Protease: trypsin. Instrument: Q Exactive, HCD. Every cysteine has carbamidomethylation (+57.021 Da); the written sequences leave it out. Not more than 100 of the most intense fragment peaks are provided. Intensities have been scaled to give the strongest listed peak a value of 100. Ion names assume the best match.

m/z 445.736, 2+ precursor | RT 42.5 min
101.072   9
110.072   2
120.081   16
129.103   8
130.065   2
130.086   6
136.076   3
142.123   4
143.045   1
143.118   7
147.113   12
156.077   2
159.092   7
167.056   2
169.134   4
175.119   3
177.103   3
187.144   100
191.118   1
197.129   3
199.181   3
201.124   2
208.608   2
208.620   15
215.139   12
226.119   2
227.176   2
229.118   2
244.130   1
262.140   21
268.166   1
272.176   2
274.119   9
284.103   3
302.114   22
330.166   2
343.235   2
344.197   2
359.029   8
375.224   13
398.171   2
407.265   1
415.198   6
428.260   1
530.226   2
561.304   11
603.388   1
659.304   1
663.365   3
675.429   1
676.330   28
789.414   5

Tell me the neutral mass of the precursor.
889.457 Da = 2 × (m/z − 1.00728).

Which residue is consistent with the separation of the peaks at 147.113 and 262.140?
Subtraction gives 115.027, which matches the residue mass of aspartate (D) (115.027).

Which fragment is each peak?
147.113 = y1+, 262.140 = y2+, 375.224 = y3+, 561.304 = y4+, 676.330 = y5+, 789.414 = y6+, 215.139 = b2+, 330.166 = b3+, 129.103 = y1-H2O+, 130.086 = y1-NH3+, 244.130 = y2-H2O+, 659.304 = y5-NH3+, 197.129 = b2-H2O+, 187.144 = a2+, 201.124 = internal-LD-CO, 229.118 = internal-LD, 274.119 = internal-DW-CO, 302.114 = internal-DW, 415.198 = internal-LDW, 530.226 = internal-DWLD, 159.092 = imm. W

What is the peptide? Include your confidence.
TLDWLDK (0.99)